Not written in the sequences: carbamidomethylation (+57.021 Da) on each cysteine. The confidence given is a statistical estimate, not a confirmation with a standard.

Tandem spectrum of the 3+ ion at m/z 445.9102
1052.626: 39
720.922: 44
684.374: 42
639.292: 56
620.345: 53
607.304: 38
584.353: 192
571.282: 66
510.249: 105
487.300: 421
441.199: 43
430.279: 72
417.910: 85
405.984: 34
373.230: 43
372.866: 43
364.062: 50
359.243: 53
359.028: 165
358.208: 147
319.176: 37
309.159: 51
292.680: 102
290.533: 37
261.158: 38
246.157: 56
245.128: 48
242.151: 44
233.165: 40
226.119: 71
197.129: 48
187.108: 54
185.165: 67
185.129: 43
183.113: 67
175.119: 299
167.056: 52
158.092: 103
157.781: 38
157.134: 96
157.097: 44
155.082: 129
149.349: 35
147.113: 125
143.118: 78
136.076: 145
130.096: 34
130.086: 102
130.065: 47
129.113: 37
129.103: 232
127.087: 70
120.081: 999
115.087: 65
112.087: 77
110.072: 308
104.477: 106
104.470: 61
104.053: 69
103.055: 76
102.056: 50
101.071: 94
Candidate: IEHGPFAPGALAR [0.99]
Modifications: none
Molecular formula: C61H94N18O16
Calculated mass: 1334.7095 Da
Error: -0.6 ppm
Explained intensity: 53%
Bond coverage: 6 of 12
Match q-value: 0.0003
Protein: PF06097 family protein (L490_0613, A0ABR4RM53)
Residues: 95-107
Organism: Bordetella bronchiseptica
Residues whose order the peaks leave open: I1-A7
Assigned peaks: 102.056: immonium E; 110.072: immonium H; 112.087: immonium R-17; 120.081: immonium F; 127.087: int(GP-28); 129.113: immonium R; 155.082: int(GP); 157.134: int(AL-28); 158.092: y1-17; 175.119: y1; 185.129: int(AL); 226.119: int(APG); 242.151: int(GAL); 245.128: int(PF); 246.157: y2; 292.680: y6^2+; 359.243: y3; 430.279: y4; 487.300: y5; 584.353: y6

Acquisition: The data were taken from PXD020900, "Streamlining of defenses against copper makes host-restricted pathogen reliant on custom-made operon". This one is from Bordetella bronchiseptica. Experimental condition: material: cells; medium: Stainer-Scholte medium. Protease used: trypsin. What were the spectra measured on? Q Exactive.